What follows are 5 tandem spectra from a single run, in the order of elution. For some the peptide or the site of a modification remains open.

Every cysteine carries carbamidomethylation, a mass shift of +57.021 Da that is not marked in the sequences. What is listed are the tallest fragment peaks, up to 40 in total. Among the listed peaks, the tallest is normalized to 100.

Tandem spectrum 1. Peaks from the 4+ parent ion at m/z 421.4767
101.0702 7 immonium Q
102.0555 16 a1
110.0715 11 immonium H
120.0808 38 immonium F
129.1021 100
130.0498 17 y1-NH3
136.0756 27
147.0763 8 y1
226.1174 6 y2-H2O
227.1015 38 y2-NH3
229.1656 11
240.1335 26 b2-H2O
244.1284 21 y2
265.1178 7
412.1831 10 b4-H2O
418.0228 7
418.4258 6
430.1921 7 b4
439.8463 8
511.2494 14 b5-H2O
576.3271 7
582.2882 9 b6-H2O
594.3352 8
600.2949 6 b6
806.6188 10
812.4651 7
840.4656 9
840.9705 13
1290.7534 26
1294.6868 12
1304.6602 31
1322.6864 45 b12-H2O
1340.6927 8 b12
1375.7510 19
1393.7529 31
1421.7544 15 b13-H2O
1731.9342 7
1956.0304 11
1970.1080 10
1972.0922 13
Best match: EKGDVAFVKHQTVPQ (90%)

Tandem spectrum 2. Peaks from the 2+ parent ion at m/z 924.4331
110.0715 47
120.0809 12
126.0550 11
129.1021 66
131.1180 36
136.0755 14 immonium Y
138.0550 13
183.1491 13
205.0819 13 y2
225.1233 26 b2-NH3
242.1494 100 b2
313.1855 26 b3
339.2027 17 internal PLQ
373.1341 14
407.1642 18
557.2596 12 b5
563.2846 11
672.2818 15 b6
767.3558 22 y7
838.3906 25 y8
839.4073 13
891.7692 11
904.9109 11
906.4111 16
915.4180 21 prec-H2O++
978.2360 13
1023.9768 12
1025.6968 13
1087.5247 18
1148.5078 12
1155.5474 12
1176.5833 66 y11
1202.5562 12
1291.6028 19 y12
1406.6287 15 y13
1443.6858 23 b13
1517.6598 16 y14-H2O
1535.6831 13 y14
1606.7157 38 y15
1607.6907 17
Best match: LQAEDDPLQAKAYEADA (99%)

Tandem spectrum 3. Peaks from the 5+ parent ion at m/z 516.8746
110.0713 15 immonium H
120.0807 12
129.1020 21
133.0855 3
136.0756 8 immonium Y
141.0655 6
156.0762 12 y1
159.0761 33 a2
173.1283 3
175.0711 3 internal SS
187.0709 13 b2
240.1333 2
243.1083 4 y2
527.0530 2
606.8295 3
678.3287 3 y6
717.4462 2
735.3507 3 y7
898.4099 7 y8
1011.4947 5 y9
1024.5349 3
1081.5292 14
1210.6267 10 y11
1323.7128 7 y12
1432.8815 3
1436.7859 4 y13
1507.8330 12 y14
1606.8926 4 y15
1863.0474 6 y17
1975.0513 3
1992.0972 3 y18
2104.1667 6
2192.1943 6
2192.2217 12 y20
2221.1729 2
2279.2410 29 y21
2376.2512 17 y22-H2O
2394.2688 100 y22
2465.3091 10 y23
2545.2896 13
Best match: DADSSIEKQVALLKALYGHGQISH (99%)

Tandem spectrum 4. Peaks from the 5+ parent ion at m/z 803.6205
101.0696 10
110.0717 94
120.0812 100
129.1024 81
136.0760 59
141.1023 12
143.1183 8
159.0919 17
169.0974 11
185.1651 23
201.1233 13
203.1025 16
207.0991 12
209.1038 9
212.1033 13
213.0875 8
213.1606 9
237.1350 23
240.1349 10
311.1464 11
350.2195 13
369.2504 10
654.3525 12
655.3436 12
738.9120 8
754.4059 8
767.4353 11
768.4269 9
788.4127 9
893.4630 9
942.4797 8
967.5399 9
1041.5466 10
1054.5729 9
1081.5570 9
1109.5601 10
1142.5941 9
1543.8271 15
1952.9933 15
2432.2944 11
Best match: unidentified

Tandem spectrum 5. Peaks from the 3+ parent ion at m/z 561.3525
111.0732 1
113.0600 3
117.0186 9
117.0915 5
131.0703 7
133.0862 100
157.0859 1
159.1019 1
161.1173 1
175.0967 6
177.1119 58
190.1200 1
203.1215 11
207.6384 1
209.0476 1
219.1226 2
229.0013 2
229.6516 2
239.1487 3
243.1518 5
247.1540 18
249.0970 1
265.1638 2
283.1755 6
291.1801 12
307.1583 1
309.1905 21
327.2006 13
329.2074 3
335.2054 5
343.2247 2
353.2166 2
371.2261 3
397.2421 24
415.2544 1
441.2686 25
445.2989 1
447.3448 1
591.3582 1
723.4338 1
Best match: unknown

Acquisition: The sample is from Homo sapiens. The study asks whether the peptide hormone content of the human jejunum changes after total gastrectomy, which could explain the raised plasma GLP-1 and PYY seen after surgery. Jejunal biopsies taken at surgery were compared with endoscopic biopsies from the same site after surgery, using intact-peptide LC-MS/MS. Sample details: material: jejunum biopsy tissue; extract: peptides, guanidine HCl homogenate, acetonitrile precipitation, HLB solid phase extraction, reduced and alkylated. The peptides were measured without protease digestion. The instrument was Q Exactive.